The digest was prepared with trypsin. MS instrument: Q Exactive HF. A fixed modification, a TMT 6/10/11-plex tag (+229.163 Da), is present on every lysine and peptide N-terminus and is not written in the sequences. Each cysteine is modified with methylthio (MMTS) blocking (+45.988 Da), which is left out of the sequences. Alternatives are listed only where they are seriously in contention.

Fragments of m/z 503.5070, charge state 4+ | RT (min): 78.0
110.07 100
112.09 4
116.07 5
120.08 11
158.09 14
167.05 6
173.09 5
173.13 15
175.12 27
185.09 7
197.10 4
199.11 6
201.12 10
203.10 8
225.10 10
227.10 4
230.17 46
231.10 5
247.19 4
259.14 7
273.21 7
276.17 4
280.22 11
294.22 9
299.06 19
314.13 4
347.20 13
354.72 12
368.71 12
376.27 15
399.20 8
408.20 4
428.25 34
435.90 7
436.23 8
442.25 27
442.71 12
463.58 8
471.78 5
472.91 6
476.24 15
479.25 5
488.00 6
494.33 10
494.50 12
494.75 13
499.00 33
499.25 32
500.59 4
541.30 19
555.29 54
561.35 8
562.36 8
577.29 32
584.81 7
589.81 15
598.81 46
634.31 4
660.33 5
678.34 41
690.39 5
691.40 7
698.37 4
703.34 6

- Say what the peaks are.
  175.12 = y1+ | 276.17 = y2+ | 347.20 = y3+ | 476.24 = y4+ | 577.29 = y5+ | 678.34 = y6+ | 408.20 = y7++ | 294.22 = b1++ | 368.71 = b2++ | 442.25 = b3++ | 555.29 = b5++ | 598.81 = b6++ | 158.09 = y1-NH3+ | 259.14 = y2-NH3+ | 660.33 = y6-H2O+ | 399.20 = y7-H2O++ | 442.71 = y8-H2O++ | 589.81 = b6-H2O++ | 499.00 = parent-H2O++++ | 499.25 = parent-NH3++++ | 173.09 = int. AT | 185.09 = int. TT-H2O | 197.10 = int. SH-CO | 199.11 = int. PE-CO | 203.10 = int. TT | 225.10 = int. SH | 227.10 = int. PE | 231.10 = int. TE | 314.13 = int. PES | 110.07 = Imm-H | 112.09 = Imm-R-NH3 | 120.08 = Imm-F | 230.17 = whole tag

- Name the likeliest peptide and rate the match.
  #1 KCFPESHTTEATR (prob. 99%)

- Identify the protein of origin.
  Bleomycin hydrolase (Blmh, Q8R016, Mus musculus), residues 163 to 175; it is shared, with other genes numbering 1.

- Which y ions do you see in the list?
  y1, y2, y3, y4, y5, y6 and y7.

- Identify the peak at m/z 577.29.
  The ion y5+ gives the peak at m/z 577.29; it corresponds to the last 5 residues (TEATR), charge 1+.

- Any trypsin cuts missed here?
  1 found, after K1.